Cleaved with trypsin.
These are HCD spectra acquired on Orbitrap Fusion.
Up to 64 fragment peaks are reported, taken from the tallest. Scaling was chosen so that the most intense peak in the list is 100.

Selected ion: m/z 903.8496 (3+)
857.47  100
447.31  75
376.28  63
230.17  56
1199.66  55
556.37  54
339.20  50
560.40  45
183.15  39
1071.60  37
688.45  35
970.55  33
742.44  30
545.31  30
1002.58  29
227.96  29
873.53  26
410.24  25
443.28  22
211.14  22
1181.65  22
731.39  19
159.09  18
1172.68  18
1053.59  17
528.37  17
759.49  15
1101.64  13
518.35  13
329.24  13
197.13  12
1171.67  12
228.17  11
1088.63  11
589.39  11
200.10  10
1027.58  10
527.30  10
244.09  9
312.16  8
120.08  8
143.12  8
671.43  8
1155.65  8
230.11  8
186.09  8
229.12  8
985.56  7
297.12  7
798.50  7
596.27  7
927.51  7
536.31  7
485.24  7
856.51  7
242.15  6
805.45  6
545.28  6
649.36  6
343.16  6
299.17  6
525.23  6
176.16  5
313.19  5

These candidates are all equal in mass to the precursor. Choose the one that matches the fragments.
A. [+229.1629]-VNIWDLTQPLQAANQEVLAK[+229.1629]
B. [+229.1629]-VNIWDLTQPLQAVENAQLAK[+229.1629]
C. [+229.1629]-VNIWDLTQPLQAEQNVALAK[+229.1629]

B, that is, [+229.1629]-VNIWDLTQPLQAVENAQLAK[+229.1629]. Compare the matched b and y ions: 13 for A, 17 for B and 13 for C.

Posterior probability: 99%
Peak assignments:
ion	m/z
imm. W	159.09
PL-CO internal	183.15
NA internal	186.09
QA internal	200.10
PL internal	211.14
DL internal	229.12
TQ internal	230.11
intact tag	230.17
LQ internal	242.15
EN internal	244.09
QAV internal	299.17
LQA internal	313.19
b1	329.24
QPL internal	339.20
VEN internal	343.16
y1	376.28
PLQA internal	410.24
b2	443.28
y2	447.31
a3	528.37
b3	556.37
y3	560.40
y4-NH3	671.43
y4	688.45
b4	742.44
y5	759.49
y6-NH3	856.51
b5	857.47
y6	873.53
b6	970.55
y7-NH3	985.56
y7	1002.58
b7-H2O	1053.59
b7	1071.60
y8	1101.64
y9-NH3	1155.65
a8	1171.67
y9	1172.68
b8-H2O	1181.65
b8	1199.66